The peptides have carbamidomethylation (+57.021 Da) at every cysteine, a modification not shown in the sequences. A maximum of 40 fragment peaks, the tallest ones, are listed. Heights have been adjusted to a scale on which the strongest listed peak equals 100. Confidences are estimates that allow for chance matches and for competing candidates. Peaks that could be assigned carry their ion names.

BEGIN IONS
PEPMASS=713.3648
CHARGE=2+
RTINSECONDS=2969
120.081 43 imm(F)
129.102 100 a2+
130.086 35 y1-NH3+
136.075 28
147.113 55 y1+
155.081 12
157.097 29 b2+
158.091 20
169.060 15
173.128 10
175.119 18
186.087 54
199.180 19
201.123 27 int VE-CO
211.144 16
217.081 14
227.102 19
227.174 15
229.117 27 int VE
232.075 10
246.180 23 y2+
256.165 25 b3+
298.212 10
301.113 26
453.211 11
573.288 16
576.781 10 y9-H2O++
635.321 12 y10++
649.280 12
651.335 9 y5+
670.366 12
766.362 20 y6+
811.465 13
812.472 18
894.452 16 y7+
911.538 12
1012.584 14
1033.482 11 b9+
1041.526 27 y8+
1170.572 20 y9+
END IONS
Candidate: GVVEFKDEEFVK [high]
Molecular formula: C66H100N14O21 | Calculated mass: 1424.7187 Da | Protein match: Myelin expression factor 2 (Myef2, Q8C854) | Residues whose order the peaks leave open: G1-V2

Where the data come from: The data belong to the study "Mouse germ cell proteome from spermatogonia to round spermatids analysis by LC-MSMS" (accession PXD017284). The sample was taken from Mus musculus. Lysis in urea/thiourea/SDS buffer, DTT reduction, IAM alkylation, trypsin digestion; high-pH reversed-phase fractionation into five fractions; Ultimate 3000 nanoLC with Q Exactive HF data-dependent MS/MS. The sample was digested using trypsin. Tandem mass spectra were obtained on Q Exactive HF by means of HCD fragmentation.